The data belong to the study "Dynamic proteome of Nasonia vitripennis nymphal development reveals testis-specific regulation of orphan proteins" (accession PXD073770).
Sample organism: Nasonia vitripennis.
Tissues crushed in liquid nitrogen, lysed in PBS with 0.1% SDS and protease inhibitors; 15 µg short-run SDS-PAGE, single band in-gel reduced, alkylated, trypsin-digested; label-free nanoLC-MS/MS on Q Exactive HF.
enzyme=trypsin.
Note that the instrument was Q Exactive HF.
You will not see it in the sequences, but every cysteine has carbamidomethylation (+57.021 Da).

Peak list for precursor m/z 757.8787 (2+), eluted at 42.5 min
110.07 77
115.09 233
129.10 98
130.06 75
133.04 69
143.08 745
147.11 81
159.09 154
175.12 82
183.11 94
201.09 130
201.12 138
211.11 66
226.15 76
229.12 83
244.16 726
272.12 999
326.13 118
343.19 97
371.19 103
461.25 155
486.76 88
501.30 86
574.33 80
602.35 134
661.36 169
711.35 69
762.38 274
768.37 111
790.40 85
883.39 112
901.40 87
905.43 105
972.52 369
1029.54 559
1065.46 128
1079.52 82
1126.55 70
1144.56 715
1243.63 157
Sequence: AAEVDGPICTGTVPK [confident]
Modified residues: only the fixed ones
Explained intensity: 79%
Peak labels:
y1: 147.11
y2: 244.16
y5: 501.30
y6: 602.35
y7: 762.38
y9: 972.52
y9 2+: 486.76
y10: 1029.54
y11: 1144.56
y12: 1243.63
b2: 143.08
b3: 272.12
b4: 371.19
y1-H2O: 129.10
y2-H2O: 226.15
y11-H2O: 1126.55
a2: 115.09
a4: 343.19
internal-TV-H2O: 183.11
internal-AE: 201.09
internal-TV: 201.12
internal-EV-H2O: 211.11
internal-EV: 229.12
immonium C(cam): 133.04